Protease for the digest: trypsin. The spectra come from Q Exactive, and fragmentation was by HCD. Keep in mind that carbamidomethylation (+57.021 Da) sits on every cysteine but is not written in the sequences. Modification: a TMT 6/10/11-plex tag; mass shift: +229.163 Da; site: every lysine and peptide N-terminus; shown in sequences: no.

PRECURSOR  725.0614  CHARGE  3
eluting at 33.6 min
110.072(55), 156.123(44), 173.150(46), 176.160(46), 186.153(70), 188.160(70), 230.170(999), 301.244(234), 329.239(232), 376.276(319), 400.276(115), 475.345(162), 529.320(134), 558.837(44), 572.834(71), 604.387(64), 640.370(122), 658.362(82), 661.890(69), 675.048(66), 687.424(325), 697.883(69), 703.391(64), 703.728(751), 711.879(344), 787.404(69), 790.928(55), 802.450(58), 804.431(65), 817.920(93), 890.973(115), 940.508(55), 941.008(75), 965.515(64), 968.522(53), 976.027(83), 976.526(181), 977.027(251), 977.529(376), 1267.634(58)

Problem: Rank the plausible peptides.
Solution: VAEEEKYDM[Oxidation]EVK (prob. 99%)

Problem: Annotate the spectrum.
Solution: 376.28 -> y1; 475.35 -> y2; 604.39 -> y3; 329.24 -> b1; 400.28 -> b2; 529.32 -> b3; 658.36 -> b4; 787.40 -> b5; 572.83 -> b6^2; 711.88 -> b8^2; 687.42 -> y4-CH4SO; 802.45 -> y5-CH4SO; 965.52 -> y6-CH4SO; 301.24 -> a1; 703.73 -> precursor-CH4SO^3; 230.17 -> intact tag

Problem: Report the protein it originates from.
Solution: Troponin I, fast skeletal muscle (Tnni2, P13412), residues 74 to 85.

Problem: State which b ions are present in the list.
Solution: b1, b2, b3, b4, b5, b6 and b8.

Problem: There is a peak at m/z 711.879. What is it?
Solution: It is b8^2 at m/z 711.879: the first 8 residues (VAEEEKYD), charge 2+.